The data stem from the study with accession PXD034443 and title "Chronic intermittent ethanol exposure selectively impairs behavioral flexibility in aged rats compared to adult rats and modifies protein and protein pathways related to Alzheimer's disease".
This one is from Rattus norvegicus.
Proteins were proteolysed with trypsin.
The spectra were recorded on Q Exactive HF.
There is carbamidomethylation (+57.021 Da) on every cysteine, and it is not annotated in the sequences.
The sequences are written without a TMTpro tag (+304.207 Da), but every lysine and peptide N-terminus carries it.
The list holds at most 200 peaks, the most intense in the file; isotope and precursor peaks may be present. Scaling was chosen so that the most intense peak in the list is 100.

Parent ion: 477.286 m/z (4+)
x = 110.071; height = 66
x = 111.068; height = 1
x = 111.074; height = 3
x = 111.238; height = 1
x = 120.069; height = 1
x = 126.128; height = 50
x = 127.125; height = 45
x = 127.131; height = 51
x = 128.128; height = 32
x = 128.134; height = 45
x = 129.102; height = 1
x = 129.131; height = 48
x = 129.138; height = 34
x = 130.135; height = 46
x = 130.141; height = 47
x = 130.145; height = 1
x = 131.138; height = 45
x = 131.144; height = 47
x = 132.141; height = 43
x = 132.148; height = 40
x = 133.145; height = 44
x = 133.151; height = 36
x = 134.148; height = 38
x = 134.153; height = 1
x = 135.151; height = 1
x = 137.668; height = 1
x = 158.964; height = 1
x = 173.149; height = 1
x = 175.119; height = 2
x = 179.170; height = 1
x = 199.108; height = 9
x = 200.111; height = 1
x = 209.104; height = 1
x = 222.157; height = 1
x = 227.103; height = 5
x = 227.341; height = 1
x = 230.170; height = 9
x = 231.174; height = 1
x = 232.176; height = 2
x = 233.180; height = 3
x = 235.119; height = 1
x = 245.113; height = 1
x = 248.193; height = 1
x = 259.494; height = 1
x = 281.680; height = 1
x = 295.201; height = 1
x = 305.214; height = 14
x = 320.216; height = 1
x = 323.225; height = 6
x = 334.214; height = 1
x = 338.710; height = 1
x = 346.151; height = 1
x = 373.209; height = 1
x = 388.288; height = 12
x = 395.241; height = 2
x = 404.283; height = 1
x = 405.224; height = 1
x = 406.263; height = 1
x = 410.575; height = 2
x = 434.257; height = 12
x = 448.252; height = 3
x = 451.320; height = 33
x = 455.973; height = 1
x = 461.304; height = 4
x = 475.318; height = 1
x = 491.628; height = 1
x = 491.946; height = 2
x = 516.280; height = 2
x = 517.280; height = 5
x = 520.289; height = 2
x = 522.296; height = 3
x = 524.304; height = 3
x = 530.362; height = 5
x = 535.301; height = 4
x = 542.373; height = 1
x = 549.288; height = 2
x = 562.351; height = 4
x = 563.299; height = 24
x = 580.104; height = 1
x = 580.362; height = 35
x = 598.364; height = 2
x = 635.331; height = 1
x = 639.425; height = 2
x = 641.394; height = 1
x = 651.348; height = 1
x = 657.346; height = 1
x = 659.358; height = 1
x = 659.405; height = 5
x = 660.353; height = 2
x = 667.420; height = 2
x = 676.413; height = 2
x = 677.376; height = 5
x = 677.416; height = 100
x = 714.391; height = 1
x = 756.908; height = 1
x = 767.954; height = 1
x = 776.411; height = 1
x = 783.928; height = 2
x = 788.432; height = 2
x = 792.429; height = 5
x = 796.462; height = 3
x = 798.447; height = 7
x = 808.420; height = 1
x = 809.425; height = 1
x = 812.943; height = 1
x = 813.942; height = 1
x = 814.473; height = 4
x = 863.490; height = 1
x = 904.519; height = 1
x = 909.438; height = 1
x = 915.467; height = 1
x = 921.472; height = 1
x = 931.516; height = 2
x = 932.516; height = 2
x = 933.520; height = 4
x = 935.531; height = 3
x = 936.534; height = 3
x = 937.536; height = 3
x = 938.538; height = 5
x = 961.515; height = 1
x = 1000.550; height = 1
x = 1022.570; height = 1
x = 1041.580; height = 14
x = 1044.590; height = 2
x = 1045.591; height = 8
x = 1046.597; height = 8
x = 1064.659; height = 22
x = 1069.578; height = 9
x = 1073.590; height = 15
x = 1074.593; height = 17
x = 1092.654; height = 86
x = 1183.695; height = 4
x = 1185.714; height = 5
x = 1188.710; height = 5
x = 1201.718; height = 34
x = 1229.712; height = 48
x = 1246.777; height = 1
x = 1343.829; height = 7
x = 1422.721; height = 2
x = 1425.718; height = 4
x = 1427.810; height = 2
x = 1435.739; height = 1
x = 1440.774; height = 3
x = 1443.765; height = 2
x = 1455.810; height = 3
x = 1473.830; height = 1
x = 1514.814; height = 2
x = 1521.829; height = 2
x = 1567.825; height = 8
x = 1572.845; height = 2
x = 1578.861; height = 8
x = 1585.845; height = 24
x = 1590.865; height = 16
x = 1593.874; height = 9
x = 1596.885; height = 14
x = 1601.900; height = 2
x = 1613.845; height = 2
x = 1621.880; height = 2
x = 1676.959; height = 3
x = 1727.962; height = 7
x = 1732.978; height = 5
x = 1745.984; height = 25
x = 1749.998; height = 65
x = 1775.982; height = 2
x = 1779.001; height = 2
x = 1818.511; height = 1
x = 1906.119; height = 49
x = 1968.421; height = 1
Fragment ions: y_1 451.32, y_2 580.36, y_3 677.42, y_4 814.47, y_5 1246.78, y_6 1343.83, y_7(3+) 491.63, b_1 434.26, b_2 563.30, b_3 660.35, b_4 1092.65, b_5 1229.71, b_5(3+) 410.58, b_7 1455.81, y_2-18 562.35, y_2-18(2+) 281.68, y_3-18 659.41, y_4-18 796.46, a_1 406.26, a_2 535.30, a_4 1064.66, a_5 1201.72, a_7 1427.81, precursor 1906.12, internal EP-28 199.11, internal EP 227.10, internal HP 235.12, internal PK 530.36, internal PKH 667.42, immonium H 110.07, whole tag 305.21, reporter 126.13, reporter 127.13, reporter 127.13, reporter 128.13, reporter 128.13, reporter 129.13, reporter 129.14, reporter 130.14, reporter 130.14, reporter 130.15, reporter 131.14, reporter 131.14, reporter 132.14, reporter 132.15, reporter 133.15, reporter 133.15, reporter 134.15, reporter 134.15, reporter 135.15, immonium H M+1 111.07, internal EP-28 M+1 200.11
Interpretation: EEPKHPEK
Confidence: very strong, 99%
Other contenders: none in contention
PTMs: only the fixed ones
Chemical formula: C67[13C]21H143N15[15N]6O24
Theoretical neutral mass: 1905.1141 Da
Cleavages seen: 7 of 7
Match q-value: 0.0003
Neutral mass: 1905.115 Da
Residues whose order the peaks leave open: none